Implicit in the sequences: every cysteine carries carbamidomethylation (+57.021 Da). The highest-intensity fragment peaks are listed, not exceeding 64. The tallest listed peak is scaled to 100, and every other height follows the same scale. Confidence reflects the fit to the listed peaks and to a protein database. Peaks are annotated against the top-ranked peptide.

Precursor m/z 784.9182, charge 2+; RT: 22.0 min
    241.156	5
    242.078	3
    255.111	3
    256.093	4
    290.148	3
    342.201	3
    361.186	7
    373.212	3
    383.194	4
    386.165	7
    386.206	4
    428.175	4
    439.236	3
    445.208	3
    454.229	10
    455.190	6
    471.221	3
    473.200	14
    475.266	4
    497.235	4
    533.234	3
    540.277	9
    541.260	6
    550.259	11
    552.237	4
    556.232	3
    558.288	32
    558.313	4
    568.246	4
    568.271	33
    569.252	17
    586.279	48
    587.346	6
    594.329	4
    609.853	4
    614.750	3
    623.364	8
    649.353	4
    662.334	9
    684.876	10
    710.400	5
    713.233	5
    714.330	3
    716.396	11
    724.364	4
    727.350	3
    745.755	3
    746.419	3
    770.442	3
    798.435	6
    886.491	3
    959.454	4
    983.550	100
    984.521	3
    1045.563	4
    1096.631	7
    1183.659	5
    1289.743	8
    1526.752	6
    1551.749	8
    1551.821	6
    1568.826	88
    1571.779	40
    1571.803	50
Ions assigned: 290.15 y2, 361.19 y3, 587.35 y5, 716.40 y6, 886.49 y8, 983.55 y9, 1096.63 y10, 1183.66 y11, 649.35 y12^2+, 684.88 y13^2+, 386.17 b4, 473.20 b5, 586.28 b6, 455.19 b5-18, 568.27 b6-18, 569.25 b6-17, 558.29 a6, 1568.83 precursor
Sequence: AEANSIPGLEILADR [0.99]
Formula: C67H113N19O24; Error: +0.8 ppm; Share of listed intensity explained: 58%; Bond coverage: 10 of 14

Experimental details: Organism(s): Akkermansia muciniphila ATCC BAA-835. Sample conditions: strain: ATCC BAA-835; treatment: monoculture; medium: BHI base medium; material: cell pellet; time: 24 h. The proteins had been digested by trypsin. MS instrument: timsTOF Pro.